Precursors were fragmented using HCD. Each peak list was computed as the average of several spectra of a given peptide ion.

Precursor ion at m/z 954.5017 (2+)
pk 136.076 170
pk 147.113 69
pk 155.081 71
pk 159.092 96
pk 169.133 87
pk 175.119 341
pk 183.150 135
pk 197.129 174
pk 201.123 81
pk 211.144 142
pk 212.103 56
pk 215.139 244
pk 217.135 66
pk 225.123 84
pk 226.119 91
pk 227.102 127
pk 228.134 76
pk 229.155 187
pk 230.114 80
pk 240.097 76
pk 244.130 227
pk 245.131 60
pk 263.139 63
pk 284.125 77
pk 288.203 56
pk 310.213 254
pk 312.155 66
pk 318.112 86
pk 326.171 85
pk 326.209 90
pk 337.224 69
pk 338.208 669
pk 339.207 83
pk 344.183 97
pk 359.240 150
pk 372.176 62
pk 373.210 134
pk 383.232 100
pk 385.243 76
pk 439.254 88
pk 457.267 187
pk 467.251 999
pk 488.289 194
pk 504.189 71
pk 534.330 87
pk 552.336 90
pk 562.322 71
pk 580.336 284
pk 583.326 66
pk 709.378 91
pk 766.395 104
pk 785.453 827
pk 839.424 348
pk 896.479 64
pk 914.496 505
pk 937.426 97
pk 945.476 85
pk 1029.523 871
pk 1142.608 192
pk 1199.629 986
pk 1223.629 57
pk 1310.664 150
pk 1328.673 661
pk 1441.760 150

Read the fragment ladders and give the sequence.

In neutral form, the 2+ precursor at m/z 954.5017 has a mass of 1906.989 Da.

Here is the y series, read from the C-terminus and starting from water plus a proton (19.018):
y1 175.119: +156.101 = R
y2 288.203: +113.084 = L/I
y3 359.240: +71.037 = A
y4 488.289: +129.049 = E
y? 785.453: +297.164 = an unread stretch
y? 914.496: +129.043 = E
y? 1029.523: +115.027 = D
y? 1142.608: +113.085 = L/I
y? 1199.629: +57.021 = G
y? 1328.673: +129.044 = E
y? 1441.760: +113.087 = L/I
Last y ion to MH+: 466.24 = an unread stretch

b-ion series, N-terminus onward, starting at 1.007 (a proton):
b? 225.123: +224.116 = an unread stretch
b? 338.208: +113.085 = L/I
b? 467.251: +129.043 = E
b? 580.336: +113.085 = L/I
b? 709.378: +129.042 = E
b? 766.395: +57.017 = G

Sequence with mass gaps: {224.116}LELEGLDE{297.164}EALR. Leu and Ile weigh the same, so both are written L.

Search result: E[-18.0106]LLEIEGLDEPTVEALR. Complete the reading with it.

The gap of 224.116 is E[-18.0106]L, calculated 224.116.
The gap of 297.164 is PTV, calculated 297.169.
Total: 1906.989 Da calculated, 1906.989 Da from the precursor.

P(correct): 99%
Annotated peaks: 175.119 y1, 197.129 a2, 201.123 int(TV), 225.123 b2, 227.102 int(EP), 288.203 y2, 310.213 a3, 338.208 b3, 339.207 b3 isotope, 359.240 y3, 372.176 int(EIE), 439.254 a4, 467.251 b4, 488.289 y4, 552.336 a5, 562.322 b5-H2O, 580.336 b5, 709.378 b6, 766.395 b7, 785.453 y7, 896.479 y8-H2O, 914.496 y8, 1029.523 y9, 1142.608 y10, 1199.629 y11, 1310.664 y12-H2O, 1328.673 y12, 1441.760 y13